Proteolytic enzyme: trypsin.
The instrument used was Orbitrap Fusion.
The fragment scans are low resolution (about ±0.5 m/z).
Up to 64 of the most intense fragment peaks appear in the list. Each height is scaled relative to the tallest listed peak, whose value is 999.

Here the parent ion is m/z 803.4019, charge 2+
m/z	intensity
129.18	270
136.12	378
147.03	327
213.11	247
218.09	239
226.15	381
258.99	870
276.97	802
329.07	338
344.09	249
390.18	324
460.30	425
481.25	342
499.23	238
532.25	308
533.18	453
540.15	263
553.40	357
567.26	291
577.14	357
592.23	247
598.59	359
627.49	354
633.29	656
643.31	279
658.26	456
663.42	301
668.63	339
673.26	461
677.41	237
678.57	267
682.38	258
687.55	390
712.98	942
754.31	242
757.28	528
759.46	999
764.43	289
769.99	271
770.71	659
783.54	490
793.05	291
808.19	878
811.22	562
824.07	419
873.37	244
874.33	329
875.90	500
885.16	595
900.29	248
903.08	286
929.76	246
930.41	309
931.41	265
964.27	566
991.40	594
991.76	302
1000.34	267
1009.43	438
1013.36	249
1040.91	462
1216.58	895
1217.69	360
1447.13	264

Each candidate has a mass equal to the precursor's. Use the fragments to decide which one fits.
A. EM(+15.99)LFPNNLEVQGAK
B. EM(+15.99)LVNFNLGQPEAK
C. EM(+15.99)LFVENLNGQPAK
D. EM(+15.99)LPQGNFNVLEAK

D
Count of matched b and y ions: 5 for A, 5 for B, 5 for C and 8 for D.

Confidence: very high
Ions assigned:
y1 +K	147.03
y2 +A	218.09
y4 +LE	460.30
y6 +NV	673.26
y9 +GNF	991.40
y11 +PQ	1216.58
b2 +EM(+15.99)	276.97
b3 +L	390.18
b2-18	258.99
y11 iso1	1217.69